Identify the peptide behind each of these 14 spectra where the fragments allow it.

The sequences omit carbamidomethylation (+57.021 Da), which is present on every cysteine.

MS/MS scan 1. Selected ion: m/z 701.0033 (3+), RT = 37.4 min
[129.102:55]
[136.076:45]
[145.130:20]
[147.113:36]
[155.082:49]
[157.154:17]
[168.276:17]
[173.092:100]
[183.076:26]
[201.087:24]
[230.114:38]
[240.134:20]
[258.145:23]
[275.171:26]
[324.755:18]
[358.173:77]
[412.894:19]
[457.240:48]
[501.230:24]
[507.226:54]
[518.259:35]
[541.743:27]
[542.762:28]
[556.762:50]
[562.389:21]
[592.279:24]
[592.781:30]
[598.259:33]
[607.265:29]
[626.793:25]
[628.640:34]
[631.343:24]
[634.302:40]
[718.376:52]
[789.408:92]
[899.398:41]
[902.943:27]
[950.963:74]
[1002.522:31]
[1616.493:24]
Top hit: EAPTERHYDNVASINEQK
ID confidence: 99%
PTMs: none
Error: +0.4 ppm
Explained intensity: 49%
Residues the ladder does not order: E1-A2, P3-D9, N15-E16
Fragment matches: 147.113 y1, 275.171 y2, 518.259 y4, 631.343 y5, 718.376 y6, 789.408 y7, 1002.522 y9, 950.963 y16^2, 201.087 b2, 607.265 b10^2, 129.102 y1-H2O, 258.145 y2-NH3, 501.230 y4-NH3, 183.076 b2-H2O, 598.259 b10-H2O^2, 173.092 a2, 136.076 imm. Y

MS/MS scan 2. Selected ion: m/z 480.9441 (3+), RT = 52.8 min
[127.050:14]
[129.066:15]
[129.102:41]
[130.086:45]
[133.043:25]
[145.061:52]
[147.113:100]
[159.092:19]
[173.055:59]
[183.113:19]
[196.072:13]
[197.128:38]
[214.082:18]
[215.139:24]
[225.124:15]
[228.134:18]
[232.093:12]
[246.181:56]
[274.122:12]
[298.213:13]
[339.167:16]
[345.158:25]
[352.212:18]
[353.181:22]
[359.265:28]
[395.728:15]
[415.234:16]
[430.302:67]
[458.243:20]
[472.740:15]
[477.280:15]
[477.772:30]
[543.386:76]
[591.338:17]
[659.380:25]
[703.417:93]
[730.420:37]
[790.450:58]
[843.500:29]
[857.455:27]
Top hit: ELQVQLAQERVK
ID confidence: 90%
PTMs: none
Error: +0.6 ppm
Explained intensity: 36%
Residues the ladder does not order: E1-Q5, Q8-R10
Fragment matches: 147.113 y1, 246.181 y2, 659.380 y5, 730.420 y6, 843.500 y7, 129.102 y1-H2O, 130.086 y1-NH3, 477.280 y8-H2O^2, 477.772 y8-NH3^2, 591.338 y10-NH3^2, 225.124 b2-H2O, 353.181 b3-H2O, 215.139 a2

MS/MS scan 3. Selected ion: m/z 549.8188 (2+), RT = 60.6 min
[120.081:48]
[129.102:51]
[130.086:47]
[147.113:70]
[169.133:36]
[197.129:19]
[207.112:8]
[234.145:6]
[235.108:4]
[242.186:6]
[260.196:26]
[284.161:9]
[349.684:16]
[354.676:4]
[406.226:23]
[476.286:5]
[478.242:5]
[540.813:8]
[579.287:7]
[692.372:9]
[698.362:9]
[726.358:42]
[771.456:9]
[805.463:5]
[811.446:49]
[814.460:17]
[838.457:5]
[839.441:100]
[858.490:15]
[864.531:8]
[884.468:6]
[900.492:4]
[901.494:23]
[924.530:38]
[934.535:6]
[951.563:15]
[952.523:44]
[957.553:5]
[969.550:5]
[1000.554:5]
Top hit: FSSRTFLLK
ID confidence: 99%
PTMs: none
Error: -0.3 ppm
Explained intensity: 73%
Residues the ladder does not order: S3-R4
Fragment matches: 147.113 y1, 260.196 y2, 864.531 y7, 951.563 y8, 476.286 y8^2, 235.108 b2, 478.242 b4, 579.287 b5, 726.358 b6, 839.441 b7, 952.523 b8, 129.102 y1-H2O, 130.086 y1-NH3, 242.186 y2-H2O, 934.535 y8-NH3, 354.676 b6-H2O^2, 207.112 a2, 698.362 a6, 811.446 a7, 924.530 a8, 540.813 parent-H2O^2, 120.081 imm. F

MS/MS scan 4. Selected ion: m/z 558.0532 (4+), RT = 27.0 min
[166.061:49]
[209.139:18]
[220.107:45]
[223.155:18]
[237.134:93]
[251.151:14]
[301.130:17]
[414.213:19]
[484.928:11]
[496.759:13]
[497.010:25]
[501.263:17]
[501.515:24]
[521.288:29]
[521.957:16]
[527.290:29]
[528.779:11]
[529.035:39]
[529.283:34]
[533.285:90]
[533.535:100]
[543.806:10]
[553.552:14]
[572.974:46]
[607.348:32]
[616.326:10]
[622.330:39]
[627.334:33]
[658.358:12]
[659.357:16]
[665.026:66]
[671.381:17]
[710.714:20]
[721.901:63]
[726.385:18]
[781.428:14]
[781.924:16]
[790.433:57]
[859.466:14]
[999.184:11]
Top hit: VHIYHHTQHNTFRVVGRK
ID confidence: 90%
PTMs: none
Error: +0.4 ppm
Explained intensity: 64%
Residues the ladder does not order: H9-K18
Fragment matches: 607.348 y10^2, 671.381 y11^2, 721.901 y12^2, 790.433 y13^2, 527.290 y13^3, 572.974 y14^3, 627.334 y15^3, 665.026 y16^3, 710.714 y17^3, 533.285 y17^4, 237.134 b2, 781.428 y13-H2O^2, 781.924 y13-NH3^2, 209.139 a2, 553.552 parent-H2O^4, 223.155 HI-CO internal, 251.151 HI internal, 301.130 YH internal, 414.213 HIY internal, 533.535 y17^4 iso1

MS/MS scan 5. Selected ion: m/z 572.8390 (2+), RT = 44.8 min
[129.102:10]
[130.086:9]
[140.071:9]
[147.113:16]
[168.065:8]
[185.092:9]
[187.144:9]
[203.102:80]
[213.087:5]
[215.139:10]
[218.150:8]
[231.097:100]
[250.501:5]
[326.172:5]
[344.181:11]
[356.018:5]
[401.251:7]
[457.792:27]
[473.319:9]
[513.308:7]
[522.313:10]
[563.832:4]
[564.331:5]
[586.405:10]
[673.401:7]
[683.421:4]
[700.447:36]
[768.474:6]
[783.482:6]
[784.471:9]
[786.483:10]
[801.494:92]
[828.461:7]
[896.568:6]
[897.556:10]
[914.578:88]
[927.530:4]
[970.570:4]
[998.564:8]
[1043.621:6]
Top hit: TELTNLRVAK
ID confidence: 99%
PTMs: none
Error: +2.0 ppm
Explained intensity: 92%
Residues the ladder does not order: none
Fragment matches: 147.113 y1, 218.150 y2, 473.319 y4, 586.405 y5, 700.447 y6, 801.494 y7, 401.251 y7^2, 914.578 y8, 457.792 y8^2, 1043.621 y9, 522.313 y9^2, 231.097 b2, 344.181 b3, 828.461 b7, 927.530 b8, 998.564 b9, 129.102 y1-H2O, 130.086 y1-NH3, 683.421 y6-NH3, 783.482 y7-H2O, 784.471 y7-NH3, 896.568 y8-H2O, 897.556 y8-NH3, 513.308 y9-H2O^2, 213.087 b2-H2O, 326.172 b3-H2O, 203.102 a2, 970.570 a9, 563.832 parent-H2O^2, 187.144 LT-CO internal, 215.139 LT internal, 564.331 parent-H2O^2 iso1

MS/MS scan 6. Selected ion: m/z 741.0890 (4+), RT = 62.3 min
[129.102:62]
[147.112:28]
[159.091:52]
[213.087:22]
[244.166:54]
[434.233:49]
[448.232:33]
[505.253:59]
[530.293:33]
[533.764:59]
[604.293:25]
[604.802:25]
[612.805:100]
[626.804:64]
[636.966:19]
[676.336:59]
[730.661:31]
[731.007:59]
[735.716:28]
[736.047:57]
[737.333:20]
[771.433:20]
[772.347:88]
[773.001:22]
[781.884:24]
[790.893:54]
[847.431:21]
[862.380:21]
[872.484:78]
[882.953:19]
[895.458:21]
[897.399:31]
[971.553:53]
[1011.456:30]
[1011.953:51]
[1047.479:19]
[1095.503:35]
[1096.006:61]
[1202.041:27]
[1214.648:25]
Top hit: KSENTPDPADLAYRCGHCNQLSNWK
ID confidence: 60%
Fragment matches: 147.112 y1, 897.399 y14^2, 1011.456 y16^2, 1095.503 y18^2, 772.347 b7, 129.102 y1-H2O, 159.091 imm. W, 1011.953 y16^2 iso1, 1096.006 y18^2 iso1

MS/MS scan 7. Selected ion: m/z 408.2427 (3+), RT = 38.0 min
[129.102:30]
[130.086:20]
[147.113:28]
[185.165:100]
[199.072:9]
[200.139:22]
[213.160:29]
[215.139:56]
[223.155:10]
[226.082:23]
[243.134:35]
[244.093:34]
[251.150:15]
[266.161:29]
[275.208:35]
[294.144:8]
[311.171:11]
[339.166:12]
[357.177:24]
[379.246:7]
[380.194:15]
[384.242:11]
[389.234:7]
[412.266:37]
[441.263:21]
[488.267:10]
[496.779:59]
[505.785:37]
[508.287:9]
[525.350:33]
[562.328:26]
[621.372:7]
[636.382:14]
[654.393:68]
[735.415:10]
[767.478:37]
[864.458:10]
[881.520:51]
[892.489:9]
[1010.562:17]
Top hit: VLENIELHKK
ID confidence: 99%
PTMs: none
Error: -1.5 ppm
Explained intensity: 90%
Residues the ladder does not order: none
Fragment matches: 147.113 y1, 275.208 y2, 412.266 y3, 525.350 y4, 654.393 y5, 767.478 y6, 384.242 y6^2, 881.520 y7, 441.263 y7^2, 1010.562 y8, 505.785 y8^2, 562.328 y9^2, 213.160 b2, 129.102 y1-H2O, 130.086 y1-NH3, 636.382 y5-H2O, 496.779 y8-H2O^2, 185.165 a2, 215.139 LE-CO internal, 223.155 LH-CO internal, 226.082 EN-H2O internal, 243.134 LE internal, 244.093 EN internal, 251.150 LH internal, 266.161 HK internal, 339.166 LEN-H2O internal, 357.177 LEN internal, 379.246 LHK internal, 380.194 ELH internal, 508.287 ELHK internal

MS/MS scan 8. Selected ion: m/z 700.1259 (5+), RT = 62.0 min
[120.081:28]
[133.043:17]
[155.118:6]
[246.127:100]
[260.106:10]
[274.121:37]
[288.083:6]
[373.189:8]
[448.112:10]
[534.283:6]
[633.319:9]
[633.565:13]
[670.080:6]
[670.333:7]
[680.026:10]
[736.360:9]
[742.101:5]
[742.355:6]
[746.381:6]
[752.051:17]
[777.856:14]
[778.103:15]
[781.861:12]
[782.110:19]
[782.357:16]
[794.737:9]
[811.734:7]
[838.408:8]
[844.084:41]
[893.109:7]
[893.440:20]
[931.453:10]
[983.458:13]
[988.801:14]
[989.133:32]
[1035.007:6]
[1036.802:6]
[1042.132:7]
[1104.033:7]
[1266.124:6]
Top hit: CIVCGDDFPNLHNHYRAHLLNQCQACRK
ID confidence: 90%
PTMs: only the fixed ones
Error: +0.4 ppm
Explained intensity: 63%
Residues the ladder does not order: C1-I2, G5-D6, N10-H12, N13-Q24, A25-K28
Fragment matches: 534.283 y4, 1035.007 y16^2, 811.734 y19^3, 844.084 y20^3, 893.109 y21^3, 931.453 y22^3, 988.801 y24^3, 1042.132 y25^3, 274.121 b2, 373.189 b3, 133.043 a1, 246.127 a2, 260.106 VC internal, 288.083 GDD internal, 448.112 CGDD internal, 120.081 imm. F, 893.440 y21^3 iso1, 989.133 y24^3 iso1

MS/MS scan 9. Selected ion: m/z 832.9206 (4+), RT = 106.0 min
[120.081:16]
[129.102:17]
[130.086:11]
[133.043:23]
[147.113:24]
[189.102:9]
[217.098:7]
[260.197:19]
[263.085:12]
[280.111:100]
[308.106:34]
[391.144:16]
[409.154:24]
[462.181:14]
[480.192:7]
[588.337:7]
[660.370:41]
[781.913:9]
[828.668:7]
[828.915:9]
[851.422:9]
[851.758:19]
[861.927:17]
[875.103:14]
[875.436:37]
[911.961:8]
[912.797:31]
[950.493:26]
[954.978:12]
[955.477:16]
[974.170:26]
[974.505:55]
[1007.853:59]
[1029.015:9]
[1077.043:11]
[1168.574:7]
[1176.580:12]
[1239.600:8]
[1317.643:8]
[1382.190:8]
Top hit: CFTALLAGRDAPFSVCGADLRSEFVAEQLK
ID confidence: 90%
PTMs: only the fixed ones
Error: +4.6 ppm
Explained intensity: 91%
Residues the ladder does not order: C1-F2, G8-A11, P12-F13, S14-V15, G17-D19, L20-V25, A26-Q28
Fragment matches: 147.113 y1, 260.197 y2, 588.337 y5, 660.370 y11^2, 781.913 y14^2, 861.927 y15^2, 954.978 y17^2, 1077.043 y19^2, 851.422 y23^3, 875.103 y24^3, 912.797 y25^3, 950.493 y26^3, 974.170 y27^3, 1007.853 y28^3, 308.106 b2, 409.154 b3, 480.192 b4, 1176.580 b11, 129.102 y1-H2O, 130.086 y1-NH3, 391.144 b3-H2O, 462.181 b4-H2O, 133.043 a1, 280.111 a2, 828.668 parent-NH3^4, 120.081 imm. F, 828.915 parent-NH3^4 iso1, 851.758 y23^3 iso1, 875.436 y24^3 iso1, 955.477 y17^2 iso1, 974.505 y27^3 iso1

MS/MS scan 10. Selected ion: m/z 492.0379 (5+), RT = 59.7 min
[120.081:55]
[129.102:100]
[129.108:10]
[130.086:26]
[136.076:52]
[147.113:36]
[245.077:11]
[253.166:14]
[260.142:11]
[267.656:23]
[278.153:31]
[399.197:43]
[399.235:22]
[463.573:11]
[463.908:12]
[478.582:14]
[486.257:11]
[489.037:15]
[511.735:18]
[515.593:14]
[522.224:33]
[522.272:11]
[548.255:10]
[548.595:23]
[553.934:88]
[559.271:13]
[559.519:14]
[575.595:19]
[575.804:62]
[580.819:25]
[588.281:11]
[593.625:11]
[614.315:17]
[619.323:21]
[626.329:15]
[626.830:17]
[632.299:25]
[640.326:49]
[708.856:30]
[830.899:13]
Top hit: LREYGLFRDEHQDFKDEMK
ID confidence: 99%
PTMs: none
Error: -2.4 ppm
Explained intensity: 73%
Residues the ladder does not order: L1-E3, F7-D9, F14-K15, D16-E17
Fragment matches: 147.113 y1, 278.153 y2, 522.224 y4, 399.197 y6^2, 575.595 y13^3, 632.299 y15^3, 399.235 b3, 619.323 b5, 575.804 b9^2, 640.326 b10^2, 708.856 b11^2, 515.593 b12^3, 553.934 b13^3, 129.102 y1-H2O, 130.086 y1-NH3, 260.142 y2-H2O, 511.735 y8-H2O^2, 253.166 b2-NH3, 245.077 DE internal, 120.081 imm. F, 136.076 imm. Y

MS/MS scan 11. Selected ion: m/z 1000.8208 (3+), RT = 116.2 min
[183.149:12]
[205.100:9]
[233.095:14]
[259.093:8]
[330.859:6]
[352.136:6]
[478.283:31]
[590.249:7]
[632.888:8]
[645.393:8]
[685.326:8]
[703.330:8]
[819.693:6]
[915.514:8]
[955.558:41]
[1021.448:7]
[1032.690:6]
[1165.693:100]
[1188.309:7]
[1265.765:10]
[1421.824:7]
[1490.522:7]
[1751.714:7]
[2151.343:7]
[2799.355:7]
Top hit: TMLEDLGMEDDEEEVVPLPNVNSAILK
ID confidence: 90%
PTMs: none
Error: +1.7 ppm
Explained intensity: 70%
Residues the ladder does not order: T1-M2, L3-D5, G7-V15, P17-L18, P19-V21, N22-K27
Fragment matches: 645.393 y6, 955.558 y9, 478.283 y9^2, 1165.693 y11, 632.888 y12^2, 233.095 b2, 590.249 b5, 703.330 b6, 685.326 b6-H2O, 205.100 a2, 259.093 EE internal

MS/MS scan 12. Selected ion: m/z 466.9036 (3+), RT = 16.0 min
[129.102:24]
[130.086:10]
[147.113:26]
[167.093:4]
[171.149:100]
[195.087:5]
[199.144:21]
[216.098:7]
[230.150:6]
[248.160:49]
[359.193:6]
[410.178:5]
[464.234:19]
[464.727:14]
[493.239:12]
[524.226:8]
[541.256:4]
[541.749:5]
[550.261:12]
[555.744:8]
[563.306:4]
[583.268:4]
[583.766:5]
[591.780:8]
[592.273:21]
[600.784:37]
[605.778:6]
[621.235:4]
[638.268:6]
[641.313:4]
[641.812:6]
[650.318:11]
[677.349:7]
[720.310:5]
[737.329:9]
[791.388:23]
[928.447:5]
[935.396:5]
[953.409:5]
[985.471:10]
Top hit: VVTNGHNNVSETK
ID confidence: 99%
PTMs: none
Error: -0.7 ppm
Explained intensity: 88%
Residues the ladder does not order: S10-E11
Fragment matches: 147.113 y1, 248.160 y2, 464.234 y4, 563.306 y5, 677.349 y6, 791.388 y7, 928.447 y8, 464.727 y8^2, 985.471 y9, 493.239 y9^2, 550.261 y10^2, 600.784 y11^2, 650.318 y12^2, 199.144 b2, 129.102 y1-H2O, 130.086 y1-NH3, 230.150 y2-H2O, 359.193 y3-H2O, 541.256 y10-H2O^2, 541.749 y10-NH3^2, 591.780 y11-H2O^2, 592.273 y11-NH3^2, 641.313 y12-H2O^2, 171.149 a2, 167.093 GH-CO internal, 195.087 GH internal, 216.098 TN internal, 410.178 TNGH internal, 641.812 y12-H2O^2 iso1

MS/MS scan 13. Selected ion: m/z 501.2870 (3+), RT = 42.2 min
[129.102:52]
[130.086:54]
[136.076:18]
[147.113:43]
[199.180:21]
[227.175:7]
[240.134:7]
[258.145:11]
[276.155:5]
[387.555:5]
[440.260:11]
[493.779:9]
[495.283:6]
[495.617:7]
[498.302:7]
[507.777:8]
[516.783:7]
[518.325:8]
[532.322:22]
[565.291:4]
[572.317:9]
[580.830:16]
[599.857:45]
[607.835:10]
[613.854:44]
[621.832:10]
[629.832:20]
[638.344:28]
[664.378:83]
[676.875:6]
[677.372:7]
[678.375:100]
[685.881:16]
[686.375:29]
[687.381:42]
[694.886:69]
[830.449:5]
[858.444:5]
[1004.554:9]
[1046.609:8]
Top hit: ILDRPAGRLAYEK
ID confidence: 99%
PTMs: none
Error: -1.4 ppm
Explained intensity: 72%
Residues the ladder does not order: P5-R8, L9-A10
Fragment matches: 147.113 y1, 276.155 y2, 1004.554 y9, 580.830 y10^2, 387.555 y10^3, 638.344 y11^2, 694.886 y12^2, 227.175 b2, 498.302 b4, 440.260 b8^2, 532.322 b10^2, 613.854 b11^2, 678.375 b12^2, 129.102 y1-H2O, 130.086 y1-NH3, 258.145 y2-H2O, 493.779 y9-H2O^2, 572.317 y10-NH3^2, 629.832 y11-NH3^2, 685.881 y12-H2O^2, 686.375 y12-NH3^2, 1046.609 b10-NH3, 199.180 a2, 495.283 parent-H2O^3, 495.617 parent-NH3^3, 136.076 imm. Y

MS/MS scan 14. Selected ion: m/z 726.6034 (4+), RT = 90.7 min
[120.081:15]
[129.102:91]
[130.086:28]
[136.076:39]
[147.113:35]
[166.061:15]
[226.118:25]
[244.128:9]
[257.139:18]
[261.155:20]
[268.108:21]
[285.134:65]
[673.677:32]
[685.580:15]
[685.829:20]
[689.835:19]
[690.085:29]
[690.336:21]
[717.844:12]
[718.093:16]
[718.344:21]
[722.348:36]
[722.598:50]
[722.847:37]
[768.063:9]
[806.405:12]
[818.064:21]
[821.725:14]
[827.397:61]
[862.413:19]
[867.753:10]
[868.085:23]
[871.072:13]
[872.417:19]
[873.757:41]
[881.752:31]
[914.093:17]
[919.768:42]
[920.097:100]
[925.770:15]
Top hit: FHSDDYIRFLRSIRPDNMSEYNK
ID confidence: 90%
PTMs: none
Error: +0.8 ppm
Explained intensity: 74%
Residues the ladder does not order: S3-D4, Y6-D16, N17-E20
Fragment matches: 147.113 y1, 261.155 y2, 768.063 y18^3, 806.405 y19^3, 873.757 y21^3, 689.835 y22^4, 285.134 b2, 673.677 b16^3, 827.397 b20^3, 881.752 b21^3, 919.768 b22^3, 129.102 y1-H2O, 130.086 y1-NH3, 244.128 y2-NH3, 257.139 a2, 722.348 parent-NH3^4, 120.081 imm. F, 136.076 imm. Y, 690.085 y22^4 iso1, 690.336 y22^4 iso2, 722.598 parent-NH3^4 iso1, 722.847 parent-NH3^4 iso2, 920.097 b22^3 iso1

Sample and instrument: Derived from Trichoplusia ni. The sample: strain: High Five cells; material: purified recombinant human UBR4/KCMF1/CALM1 complex with copurified insect proteins; extract: HisTrap affinity and size-exclusion purification. Digest: trypsin. MS instrument: Orbitrap Exploris 480 | fragmentation: HCD.